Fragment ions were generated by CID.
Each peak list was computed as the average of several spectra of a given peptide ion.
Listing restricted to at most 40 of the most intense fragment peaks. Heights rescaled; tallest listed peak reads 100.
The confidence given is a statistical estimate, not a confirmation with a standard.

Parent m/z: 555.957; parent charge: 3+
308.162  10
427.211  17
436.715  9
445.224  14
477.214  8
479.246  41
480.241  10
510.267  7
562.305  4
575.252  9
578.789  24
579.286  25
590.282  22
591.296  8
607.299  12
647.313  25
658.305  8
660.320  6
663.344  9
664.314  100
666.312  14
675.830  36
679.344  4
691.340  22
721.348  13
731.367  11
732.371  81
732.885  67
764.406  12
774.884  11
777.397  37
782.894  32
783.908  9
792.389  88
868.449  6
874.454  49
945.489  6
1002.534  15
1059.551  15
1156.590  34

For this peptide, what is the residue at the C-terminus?
The residue is lysine (K).

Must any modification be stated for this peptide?
No, nothing to report.

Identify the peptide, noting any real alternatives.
{"TTIGHPNAPIGQSTSGK": "secure"}

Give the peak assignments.
  308.162 int(IGH)
  436.715 b9-17^2+
  445.224 b9^2+
  479.246 y5
  480.241 y5 13C
  510.267 b5
  578.789 y12^2+
  579.286 y12^2+ 13C
  590.282 y6-17
  591.296 y6-17 13C
  607.299 b6
  647.313 y13^2+
  664.314 y7
  675.830 y14^2+
  679.344 b14-18^2+
  721.348 b7
  732.371 y15^2+
  732.885 y15^2+ 13C
  777.397 y8
  782.894 y16^2+
  792.389 b8
  874.454 y9
  945.489 y10
  1002.534 b10
  1059.551 b11
  1156.590 y12

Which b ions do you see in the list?
b5, b6, b7, b8, b9, b10 and b11.